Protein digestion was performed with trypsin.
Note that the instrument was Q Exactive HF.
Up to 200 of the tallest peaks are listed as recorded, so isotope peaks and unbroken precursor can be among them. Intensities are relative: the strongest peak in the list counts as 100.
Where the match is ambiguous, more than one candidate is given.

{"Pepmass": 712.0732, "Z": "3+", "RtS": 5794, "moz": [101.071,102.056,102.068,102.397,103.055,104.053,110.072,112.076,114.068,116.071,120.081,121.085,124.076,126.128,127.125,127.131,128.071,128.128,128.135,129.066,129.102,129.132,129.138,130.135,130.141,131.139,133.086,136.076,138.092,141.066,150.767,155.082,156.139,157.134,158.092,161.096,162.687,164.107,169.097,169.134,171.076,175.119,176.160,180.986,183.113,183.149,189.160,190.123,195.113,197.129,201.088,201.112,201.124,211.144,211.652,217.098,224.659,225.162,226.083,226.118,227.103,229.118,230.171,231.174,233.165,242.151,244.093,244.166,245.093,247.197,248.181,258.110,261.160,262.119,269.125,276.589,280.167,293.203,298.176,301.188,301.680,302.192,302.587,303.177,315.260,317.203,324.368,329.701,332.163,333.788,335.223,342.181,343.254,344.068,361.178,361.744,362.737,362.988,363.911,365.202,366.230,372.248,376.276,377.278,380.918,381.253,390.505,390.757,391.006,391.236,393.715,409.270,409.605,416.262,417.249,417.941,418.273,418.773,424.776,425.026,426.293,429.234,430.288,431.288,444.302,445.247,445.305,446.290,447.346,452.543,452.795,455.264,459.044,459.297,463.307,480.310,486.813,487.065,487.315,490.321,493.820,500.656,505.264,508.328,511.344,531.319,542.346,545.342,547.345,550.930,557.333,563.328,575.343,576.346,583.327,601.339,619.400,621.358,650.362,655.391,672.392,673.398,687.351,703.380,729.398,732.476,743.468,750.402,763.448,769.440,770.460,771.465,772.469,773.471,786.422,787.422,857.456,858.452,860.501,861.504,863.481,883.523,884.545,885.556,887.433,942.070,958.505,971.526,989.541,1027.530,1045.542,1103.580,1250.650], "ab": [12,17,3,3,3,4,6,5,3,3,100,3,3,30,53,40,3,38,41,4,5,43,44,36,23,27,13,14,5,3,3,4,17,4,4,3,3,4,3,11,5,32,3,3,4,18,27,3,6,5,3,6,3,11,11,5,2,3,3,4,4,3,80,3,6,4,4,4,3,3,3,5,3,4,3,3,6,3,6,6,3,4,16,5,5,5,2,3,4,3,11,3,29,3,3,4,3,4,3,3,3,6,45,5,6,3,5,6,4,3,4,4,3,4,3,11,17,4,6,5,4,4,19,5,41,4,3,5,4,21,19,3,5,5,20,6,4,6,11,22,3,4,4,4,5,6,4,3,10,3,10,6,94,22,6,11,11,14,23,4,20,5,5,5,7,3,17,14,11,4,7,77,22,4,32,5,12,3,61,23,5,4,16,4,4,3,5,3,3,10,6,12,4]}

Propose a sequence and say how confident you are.
(+229.16)-ITMPVIFNEPLSFLQR (confidence 99%)

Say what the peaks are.
immonium Q = 101.071; immonium E = 102.056; immonium M = 104.053; immonium F = 120.081; immonium F 13C = 121.085; reporter ion = 126.128; reporter ion = 127.125; reporter ion = 127.131; reporter ion = 128.128; reporter ion = 128.135; reporter ion = 129.132; reporter ion = 129.138; reporter ion = 130.135; reporter ion = 130.141; reporter ion = 131.139; y1-NH3+ = 158.092; int PV-CO = 169.134; y1+ = 175.119; int LS-H2O = 183.113; int PL-CO = 183.149; int PV = 197.129; int LS = 201.124; int PL = 211.144; int NE-H2O = 226.083; int EP = 227.103; cleaved tag = 230.171; cleaved tag 13C = 231.174; int IF-CO = 233.165; int LQ = 242.151; int NE = 244.093; int IF = 261.160; int FN = 262.119; int PLS-H2O = 280.167; int PLS = 298.176; y2+ = 303.177; a1+ = 315.260; b1+ = 343.254; y3+ = 416.262; b2-H2O+ = 426.293; b2+ = 444.302; int PLSF = 445.247; b2+ 13C = 445.305; a3+ = 547.345; b3-H2O+ = 557.333; y4+ = 563.328; b3+ = 575.343; b3+ 13C = 576.346; y5+ = 650.362; b4+ = 672.392; b4+ 13C = 673.398; a5+ = 743.468; y6+ = 763.448; b5+ = 771.465; b5+ 13C = 772.469; b5+ 13C2 = 773.471; y7+ = 860.501; y7+ 13C = 861.504; b6+ = 884.545; b6+ 13C = 885.556; y8-H2O+ = 971.526; y8+ = 989.541; y9+ = 1103.580; y10+ = 1250.650